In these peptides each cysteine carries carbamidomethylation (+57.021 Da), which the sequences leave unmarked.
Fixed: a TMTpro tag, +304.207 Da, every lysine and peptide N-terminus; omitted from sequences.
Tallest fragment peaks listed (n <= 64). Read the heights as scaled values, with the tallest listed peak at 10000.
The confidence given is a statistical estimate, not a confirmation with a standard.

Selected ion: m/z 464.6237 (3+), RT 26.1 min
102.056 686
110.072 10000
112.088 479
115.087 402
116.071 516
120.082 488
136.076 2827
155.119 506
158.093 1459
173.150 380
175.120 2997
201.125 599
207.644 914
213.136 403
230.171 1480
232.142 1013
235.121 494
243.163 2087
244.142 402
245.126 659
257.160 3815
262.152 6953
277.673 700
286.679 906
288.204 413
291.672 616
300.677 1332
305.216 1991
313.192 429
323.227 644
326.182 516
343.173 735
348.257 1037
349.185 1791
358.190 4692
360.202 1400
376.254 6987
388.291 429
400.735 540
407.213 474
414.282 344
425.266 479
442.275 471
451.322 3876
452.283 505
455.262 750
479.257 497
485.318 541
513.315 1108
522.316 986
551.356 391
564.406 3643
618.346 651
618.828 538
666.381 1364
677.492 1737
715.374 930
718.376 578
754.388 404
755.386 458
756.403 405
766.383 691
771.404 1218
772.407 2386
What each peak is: 451.322 [y1], 564.406 [y2], 376.254 [b1], 513.315 [b2], 257.160 [b2++], 300.677 [b3++], 291.672 [b3-H2O++], 348.257 [a1], 485.318 [a2], 110.072 [imm(H)], 305.216 [intact tag]
Peptide call: AHSIDLK
Certainty: 45%
Other contenders: AHSDILK (prob. 30%)
Measured neutral mass: 1390.849 Da

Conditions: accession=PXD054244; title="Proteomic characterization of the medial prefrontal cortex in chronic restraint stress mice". The sample comes from Mus musculus. Recorded for this sample: material: medial prefrontal cortex. Proteins were cut into peptides with trypsin. Data were collected on Orbitrap Fusion Lumos.